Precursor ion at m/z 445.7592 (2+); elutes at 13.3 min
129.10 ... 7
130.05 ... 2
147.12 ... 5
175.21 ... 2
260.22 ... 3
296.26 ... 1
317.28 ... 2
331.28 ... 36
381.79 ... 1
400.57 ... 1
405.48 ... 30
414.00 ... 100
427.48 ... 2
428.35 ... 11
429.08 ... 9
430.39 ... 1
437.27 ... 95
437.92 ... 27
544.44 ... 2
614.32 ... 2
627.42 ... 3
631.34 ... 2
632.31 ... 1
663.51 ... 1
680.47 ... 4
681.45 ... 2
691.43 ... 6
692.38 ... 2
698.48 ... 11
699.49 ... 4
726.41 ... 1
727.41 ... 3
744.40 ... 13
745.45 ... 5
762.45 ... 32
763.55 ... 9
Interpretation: KAM[Oxidation]NIGLK
Assignment confidence: low
Other possibilities: KAM[Oxidation]NLGLK, low
I/L variants: identical fragment masses.
Measured neutral mass: 889.504 Da
Explained peaks (first sequence): y1 = 147.12, y2 = 260.22, y3 = 317.28, y5 = 544.44, y6 = 691.43, y7 = 762.45, b6 = 631.34, b7 = 744.40, y1-18 = 129.10, b6-17 = 614.32, b7-18 = 726.41, b7-17 = 727.41, b6 M+1 = 632.31, y6 M+1 = 692.38, y7 M+1 = 763.55

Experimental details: organism=Bacteroides thetaiotaomicron. Conditions of this sample: strain: 3731. Proteins were subjected to digestion with trypsin. For these measurements the instrument was LTQ Orbitrap Classic and fragmentation was done by CID. Fragments were measured at unit resolution, so match them within 0.5 m/z.